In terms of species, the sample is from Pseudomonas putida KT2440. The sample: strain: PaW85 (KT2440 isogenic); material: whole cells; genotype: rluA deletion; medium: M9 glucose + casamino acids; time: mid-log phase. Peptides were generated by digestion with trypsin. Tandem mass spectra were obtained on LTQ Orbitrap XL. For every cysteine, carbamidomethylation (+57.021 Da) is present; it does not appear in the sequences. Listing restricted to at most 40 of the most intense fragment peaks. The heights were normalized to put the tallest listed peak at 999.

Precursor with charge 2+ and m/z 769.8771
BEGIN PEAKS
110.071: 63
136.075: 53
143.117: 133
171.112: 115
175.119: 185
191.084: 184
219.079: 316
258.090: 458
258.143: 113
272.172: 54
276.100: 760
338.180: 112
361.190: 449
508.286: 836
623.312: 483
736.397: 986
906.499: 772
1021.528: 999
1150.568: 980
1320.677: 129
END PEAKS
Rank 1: MSGLEDGIIDGLYR
Confidence in the match: confident, 99%
Close rivals: nothing close
Monoisotopic mass: 1537.7446 Da
Matched intensity: 93%
Backbone bonds with an ion: 10 of 13
Organism: Pseudomonas putida
Observed mass: 1537.740 Da
Order not fixed by the main ion series: M1-S2, G7-I8, G11-L12
Ions assigned:
BEGIN PEAKS
110.071: 63 [unknown]
136.075: 53 [Imm-Y]
143.117: 133 [int. GL-CO]
171.112: 115 [int. GL]
175.119: 185 [y1]
191.084: 184 [a2]
219.079: 316 [b2]
258.090: 458 [b3-H2O]
258.143: 113 [int. SGL]
272.172: 54 [unknown]
276.100: 760 [b3]
338.180: 112 [y2]
361.190: 449 [unknown]
508.286: 836 [y4]
623.312: 483 [y5]
736.397: 986 [y6]
906.499: 772 [y8]
1021.528: 999 [y9]
1150.568: 980 [y10]
1320.677: 129 [y12]
END PEAKS